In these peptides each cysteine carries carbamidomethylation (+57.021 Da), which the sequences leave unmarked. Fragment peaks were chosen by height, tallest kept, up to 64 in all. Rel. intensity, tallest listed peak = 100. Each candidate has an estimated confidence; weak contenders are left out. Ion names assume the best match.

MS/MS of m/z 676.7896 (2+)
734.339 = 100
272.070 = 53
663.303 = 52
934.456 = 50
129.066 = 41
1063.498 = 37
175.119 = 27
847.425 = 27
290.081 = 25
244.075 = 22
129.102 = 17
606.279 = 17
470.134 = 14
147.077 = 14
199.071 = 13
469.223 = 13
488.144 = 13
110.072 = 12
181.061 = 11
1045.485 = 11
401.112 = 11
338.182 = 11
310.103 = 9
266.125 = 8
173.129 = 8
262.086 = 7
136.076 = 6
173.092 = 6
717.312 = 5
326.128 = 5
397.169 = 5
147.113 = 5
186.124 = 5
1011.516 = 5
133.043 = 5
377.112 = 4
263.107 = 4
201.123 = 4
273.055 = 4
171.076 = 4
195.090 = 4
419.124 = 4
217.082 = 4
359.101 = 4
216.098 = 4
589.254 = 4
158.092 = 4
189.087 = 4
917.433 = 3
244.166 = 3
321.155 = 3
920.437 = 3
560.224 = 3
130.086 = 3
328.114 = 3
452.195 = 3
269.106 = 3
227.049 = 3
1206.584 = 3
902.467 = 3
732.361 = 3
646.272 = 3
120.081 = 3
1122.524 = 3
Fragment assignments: y1 +R 175.119; y2 +Y 338.182; y3 +M 469.223; y4 +H 606.279; y5 +G 663.303; y6 +A 734.339; y7 +I 847.425; y8 +S 934.456; y9 +E 1063.498; b2 +EC 290.081; b3 +E 419.124; y1-NH3 158.092; y2-NH3 321.155; y3-NH3 452.195; y4-NH3 589.254; y5-NH3 646.272; y6-NH3 717.312; y8-NH3 917.433; y9-H2O 1045.485; b2-H2O 272.070; b3-H2O 401.112; b4-H2O 488.144; a2 262.086; int AG 129.066; int SI-CO 173.129; int ES-CO 189.087; int GH 195.090; int ES-H2O 199.071; int SI 201.123; int ES 217.082; int AGH 266.125; int HM 269.106; int GHM 326.128; int CES-H2O 359.101; int CES 377.112; Imm-H 110.072; Imm-C(cam) 133.043; Imm-Y 136.076
Sequence: ECESIAGHMYR
Confidence in the match: 99%
Chemical formula: C55H85N17O19S2
Intensity explained: 79%
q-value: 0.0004
Residues the ladder does not order: E1-C2

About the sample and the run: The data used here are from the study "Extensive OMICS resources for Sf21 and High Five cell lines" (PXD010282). The study's record names Spodoptera frugiperda and Trichoplusia ni. Sample details: strain: Sf21; material: cells; extract: tryptic peptides, high pH reversed-phase prefractionated; method: MaxQuant Andromeda peak list, HCD FTMS. The proteins had been digested by trypsin. The software merged each recognised isotope cluster into one peak at charge 1.